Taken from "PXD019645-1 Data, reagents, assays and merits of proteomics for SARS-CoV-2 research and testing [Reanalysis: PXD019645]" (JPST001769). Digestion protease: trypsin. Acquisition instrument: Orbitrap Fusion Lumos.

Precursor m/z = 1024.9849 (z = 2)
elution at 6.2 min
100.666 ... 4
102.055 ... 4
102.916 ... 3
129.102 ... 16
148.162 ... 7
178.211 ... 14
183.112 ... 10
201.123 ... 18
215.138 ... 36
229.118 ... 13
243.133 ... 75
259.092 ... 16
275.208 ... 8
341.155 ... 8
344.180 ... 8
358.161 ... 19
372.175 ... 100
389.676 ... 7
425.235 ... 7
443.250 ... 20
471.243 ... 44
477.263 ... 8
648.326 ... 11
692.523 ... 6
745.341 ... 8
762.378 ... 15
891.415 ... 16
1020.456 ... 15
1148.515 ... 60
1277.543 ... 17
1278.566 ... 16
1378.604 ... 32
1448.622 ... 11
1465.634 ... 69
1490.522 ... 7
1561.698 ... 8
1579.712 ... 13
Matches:
- LEEVLSTEGAEENGNSDKK: near certain
Mods: none
Formula: C83H137N23O37
Bond coverage: 12 of 18
Observed mass: 2047.955 Da
Order taken from the database: L1-E2, T7-E8, G9-A10, G14-N15, S16-D17
Peak labels:
b3+ 372.175
b2+ 243.133
y14+ 1465.634
y11+ 1148.515
b4+ 471.243
a2+ 215.138
y13+ 1378.604
a4+ 443.250
internal-EEV 358.161
internal-LS 201.123
y8+ 891.415
internal-EE 259.092
y1-H2O+ 129.102
y7+ 762.378
y9+ 1020.456
internal-EV 229.118
y6+ 648.326
internal-LS-H2O 183.112
y2+ 275.208
y7-NH3+ 745.341
a3+ 344.180
y15-NH3+ 1561.698
y4+ 477.263
E immonium 102.055